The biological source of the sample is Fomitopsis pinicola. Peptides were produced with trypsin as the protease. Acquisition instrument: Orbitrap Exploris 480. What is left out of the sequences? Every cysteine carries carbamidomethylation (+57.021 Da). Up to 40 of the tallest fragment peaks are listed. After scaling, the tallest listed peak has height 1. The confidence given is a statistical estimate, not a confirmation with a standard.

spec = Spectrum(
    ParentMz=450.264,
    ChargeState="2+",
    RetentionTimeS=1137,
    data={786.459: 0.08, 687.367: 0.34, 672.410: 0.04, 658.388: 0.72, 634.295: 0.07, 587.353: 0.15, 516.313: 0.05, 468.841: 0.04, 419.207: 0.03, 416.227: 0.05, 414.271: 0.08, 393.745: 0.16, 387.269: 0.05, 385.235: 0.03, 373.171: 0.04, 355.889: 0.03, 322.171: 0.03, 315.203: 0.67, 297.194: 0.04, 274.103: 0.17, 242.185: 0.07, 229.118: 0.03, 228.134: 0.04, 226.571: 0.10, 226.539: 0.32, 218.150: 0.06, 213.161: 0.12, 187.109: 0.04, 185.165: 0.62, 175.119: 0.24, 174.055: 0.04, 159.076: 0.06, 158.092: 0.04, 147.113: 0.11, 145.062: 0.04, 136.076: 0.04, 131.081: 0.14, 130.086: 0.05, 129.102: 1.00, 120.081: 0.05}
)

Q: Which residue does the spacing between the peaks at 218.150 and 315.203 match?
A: gap=97.053; residue=proline (P); residue mass=97.053

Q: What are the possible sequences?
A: LVSGEVPAK
Certainty: secure, 99%
Other possibilities: n/a

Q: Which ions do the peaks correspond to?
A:
129.102	y1-H2O
130.086	y1-NH3
147.113	y1
185.165	a2
213.161	b2
218.150	y2
274.103	internal SGE
297.194	y3-H2O
315.203	y3
373.171	internal VSGE
414.271	y4
687.367	y7

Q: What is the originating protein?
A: Inorganic pyrophosphatase (DAEQUDRAFT_760929, A0A165UI80, Daedalea quercina), residues 232 to 240; the same sequence is also encoded elsewhere (other genes: 1).

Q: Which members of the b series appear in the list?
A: b2.